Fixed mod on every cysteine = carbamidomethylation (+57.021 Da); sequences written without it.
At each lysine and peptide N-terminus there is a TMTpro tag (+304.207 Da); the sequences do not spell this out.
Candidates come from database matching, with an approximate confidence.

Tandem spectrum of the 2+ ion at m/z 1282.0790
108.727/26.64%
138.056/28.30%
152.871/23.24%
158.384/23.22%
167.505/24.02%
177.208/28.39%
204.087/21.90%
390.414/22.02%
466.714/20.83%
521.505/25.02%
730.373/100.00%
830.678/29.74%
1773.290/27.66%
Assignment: TCSECQELYWGDPGLQCR
P(correct): 60%
Next best: nothing close
Ion assignments: 730.373: y6

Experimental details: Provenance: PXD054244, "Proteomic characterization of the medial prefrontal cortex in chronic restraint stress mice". The biological material was derived from Mus musculus. Experimental condition: material: medial prefrontal cortex. The peptides result from digestion with trypsin. Mass spectrometer used: Orbitrap Fusion Lumos.